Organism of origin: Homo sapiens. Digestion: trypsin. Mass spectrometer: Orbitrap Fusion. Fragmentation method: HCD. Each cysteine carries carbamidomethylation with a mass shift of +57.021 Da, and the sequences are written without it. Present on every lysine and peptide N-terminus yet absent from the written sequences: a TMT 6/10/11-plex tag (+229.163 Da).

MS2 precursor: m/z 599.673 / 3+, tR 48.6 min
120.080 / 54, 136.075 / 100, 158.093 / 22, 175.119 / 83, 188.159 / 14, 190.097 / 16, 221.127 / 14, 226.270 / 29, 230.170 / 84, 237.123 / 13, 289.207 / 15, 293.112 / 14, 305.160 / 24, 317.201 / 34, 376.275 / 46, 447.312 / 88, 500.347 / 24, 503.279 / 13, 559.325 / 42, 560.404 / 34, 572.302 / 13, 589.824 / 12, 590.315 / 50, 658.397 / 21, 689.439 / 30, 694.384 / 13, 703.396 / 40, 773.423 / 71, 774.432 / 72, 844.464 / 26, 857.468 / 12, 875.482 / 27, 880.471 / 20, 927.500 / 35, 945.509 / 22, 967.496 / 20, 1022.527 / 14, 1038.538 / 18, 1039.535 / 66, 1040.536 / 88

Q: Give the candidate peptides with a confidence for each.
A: TLDVDATYEIAK
Match confidence: very strong

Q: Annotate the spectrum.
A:
mz,ion
136.075,Y immonium
230.170,intact tag
376.275,y1
447.312,y2
559.325,b3
658.397,b4
689.439,y4
773.423,b5
844.464,b6
927.500,b7-H2O
945.509,b7

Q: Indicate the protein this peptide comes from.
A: DNA ligase 1 (LIG1, P18858), residues 726 to 737.

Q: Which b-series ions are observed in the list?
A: b3, b4, b5, b6 and b7.